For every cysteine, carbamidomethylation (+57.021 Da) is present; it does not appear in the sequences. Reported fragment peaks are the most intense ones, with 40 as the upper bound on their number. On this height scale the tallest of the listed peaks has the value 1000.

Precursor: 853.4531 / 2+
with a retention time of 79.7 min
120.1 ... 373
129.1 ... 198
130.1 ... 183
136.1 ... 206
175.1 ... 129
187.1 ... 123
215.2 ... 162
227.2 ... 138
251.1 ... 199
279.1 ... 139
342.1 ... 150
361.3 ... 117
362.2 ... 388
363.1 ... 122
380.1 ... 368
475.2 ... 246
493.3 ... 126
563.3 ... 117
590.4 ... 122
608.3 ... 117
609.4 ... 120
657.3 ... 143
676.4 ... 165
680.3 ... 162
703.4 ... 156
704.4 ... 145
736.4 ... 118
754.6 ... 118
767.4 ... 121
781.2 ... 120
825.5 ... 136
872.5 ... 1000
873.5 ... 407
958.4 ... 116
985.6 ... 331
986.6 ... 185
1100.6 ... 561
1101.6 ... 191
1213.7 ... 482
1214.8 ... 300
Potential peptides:
1. DYTILDLPVLSDVSR (99%)
PTMs: none
Molecular formula: C76H124N18O26
Mass error: -1.0 ppm
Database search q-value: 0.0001
Order not fixed by the main ion series: D1-Y2, P8-V9, S11-D12, V13-S14
Interpreted peaks:
120.1 ... 373 (?)
129.1 ... 198 (?)
130.1 ... 183 (?)
136.1 ... 206 (imm Y)
175.1 ... 129 (y1)
187.1 ... 123 (?)
215.2 ... 162 (?)
227.2 ... 138 (?)
251.1 ... 199 (a2)
279.1 ... 139 (b2)
342.1 ... 150 (?)
361.3 ... 117 (y3)
362.2 ... 388 (b3-H2O)
363.1 ... 122 (b3-H2O iso1)
380.1 ... 368 (b3)
475.2 ... 246 (b4-H2O)
493.3 ... 126 (b4)
563.3 ... 117 (y5)
590.4 ... 122 (?)
608.3 ... 117 (?)
609.4 ... 120 (?)
657.3 ... 143 (?)
676.4 ... 165 (y6)
680.3 ... 162 (?)
703.4 ... 156 (b6-H2O)
704.4 ... 145 (?)
736.4 ... 118 (?)
754.6 ... 118 (?)
767.4 ... 121 (?)
781.2 ... 120 (?)
825.5 ... 136 (?)
872.5 ... 1000 (y8)
873.5 ... 407 (y8 iso1)
958.4 ... 116 (?)
985.6 ... 331 (y9)
986.6 ... 185 (y9 iso1)
1100.6 ... 561 (y10)
1101.6 ... 191 (y10 iso1)
1213.7 ... 482 (y11)
1214.8 ... 300 (y11 iso1)

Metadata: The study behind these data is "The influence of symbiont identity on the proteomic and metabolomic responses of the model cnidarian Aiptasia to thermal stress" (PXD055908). The material is from Exaiptasia diaphana. The sample: material: host tissue fraction (symbionts removed). Proteins were cut into peptides with trypsin. Instrument: Orbitrap Fusion Lumos (fragmentation by HCD). MS2 resolution: low (0.5 m/z tolerance).